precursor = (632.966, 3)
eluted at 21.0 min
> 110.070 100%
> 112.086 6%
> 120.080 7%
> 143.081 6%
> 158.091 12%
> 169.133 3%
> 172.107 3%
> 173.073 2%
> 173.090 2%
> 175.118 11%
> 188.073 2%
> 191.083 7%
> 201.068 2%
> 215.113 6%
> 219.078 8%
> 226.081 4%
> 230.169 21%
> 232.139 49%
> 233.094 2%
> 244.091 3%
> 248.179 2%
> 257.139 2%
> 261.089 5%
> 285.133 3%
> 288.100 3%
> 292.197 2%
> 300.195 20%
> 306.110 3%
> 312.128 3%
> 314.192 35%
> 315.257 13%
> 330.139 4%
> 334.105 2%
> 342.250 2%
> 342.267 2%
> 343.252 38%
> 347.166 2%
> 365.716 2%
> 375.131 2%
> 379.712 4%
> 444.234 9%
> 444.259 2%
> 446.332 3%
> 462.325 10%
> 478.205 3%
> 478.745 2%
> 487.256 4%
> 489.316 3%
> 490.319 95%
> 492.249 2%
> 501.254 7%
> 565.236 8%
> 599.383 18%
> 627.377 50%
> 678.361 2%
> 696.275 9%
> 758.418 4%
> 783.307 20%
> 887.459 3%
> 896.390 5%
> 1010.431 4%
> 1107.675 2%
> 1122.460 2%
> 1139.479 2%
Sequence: (+229.16)-IFHMENLSMSMDGR 99%
Modified residues: a TMT 6/10/11-plex tag on the N-terminus; Calculated mass: 1895.8895 Da; Explained intensity: 89%; Neutral mass: 1895.876 Da
Peak labels: 110.070 imm H; 490.319 b2; 627.377 b3; 232.139 y2; 343.252 b1; 314.192 b3++; 230.169 tag ion; 783.307 y7; 599.383 a3; 315.257 a1; 158.091 y1-NH3; 175.118 y1; 462.325 a2; 696.275 y6; 444.234 b5++; 565.236 y5; 219.078 internal SM; 120.080 imm F; 191.083 internal SM-CO; 501.254 b6++; 112.086 imm R-NH3; 215.113 y2-NH3; 896.390 y8; 261.089 internal ME; 1010.431 y9; 330.139 y3-NH3; 379.712 b4++; 226.081 internal EN-H2O; 758.418 b4; 306.110 internal SMS; 244.091 internal EN; 478.205 y4; 285.133 internal FH; 288.100 internal SMS-H2O; 887.459 b5; 233.094 internal ME-CO; 492.249 b6-H2O++; 375.131 internal MEN; 257.139 internal FH-CO; 1139.479 y10; 334.105 internal SMD; 347.166 y3; 201.068 internal SM-H2O

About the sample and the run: Peptides were generated by digestion with trypsin. Precursor fragmentation: HCD.